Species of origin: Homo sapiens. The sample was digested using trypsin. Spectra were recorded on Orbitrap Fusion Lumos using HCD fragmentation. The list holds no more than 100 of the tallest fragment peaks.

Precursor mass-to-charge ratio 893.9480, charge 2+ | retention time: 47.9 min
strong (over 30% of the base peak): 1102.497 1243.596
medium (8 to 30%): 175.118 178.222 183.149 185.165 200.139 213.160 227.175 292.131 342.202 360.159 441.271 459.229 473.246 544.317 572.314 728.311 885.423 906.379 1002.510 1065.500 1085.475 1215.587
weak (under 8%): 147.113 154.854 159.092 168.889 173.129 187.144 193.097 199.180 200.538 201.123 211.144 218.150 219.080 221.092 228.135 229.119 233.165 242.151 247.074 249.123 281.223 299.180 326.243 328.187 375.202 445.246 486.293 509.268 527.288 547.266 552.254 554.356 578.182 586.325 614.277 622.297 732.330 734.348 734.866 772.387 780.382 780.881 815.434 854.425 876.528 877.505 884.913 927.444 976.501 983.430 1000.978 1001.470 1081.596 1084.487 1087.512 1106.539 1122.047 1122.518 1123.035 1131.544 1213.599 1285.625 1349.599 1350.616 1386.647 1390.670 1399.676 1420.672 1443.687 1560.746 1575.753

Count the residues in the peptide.
It contains 16 residues.

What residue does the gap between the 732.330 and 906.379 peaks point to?
With a residue mass of 174.046, cysteine (C) with propionamide matches the gap of 174.049.

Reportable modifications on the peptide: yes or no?
Yes, the peptide is modified: propionamide on C9.

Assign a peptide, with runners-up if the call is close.
VLMDLLPVC(+71.04)NQDGGNK, strong

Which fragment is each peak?
y1 at 147.113; a2 at 185.165; b2 at 213.160; DLL internal at 342.202; LMD internal at 360.159; y4 at 375.202; b4 at 459.229; LMDL internal at 473.246; a5 at 544.317; b5 at 572.314; PVC(+71.04)NQD internal at 728.311; y7 at 732.330; prec-17(2+) at 885.423; y8 at 906.379; y10-18 at 1084.487; y10-17 at 1085.475; y10 at 1102.497; y11 at 1215.587; y13 at 1443.687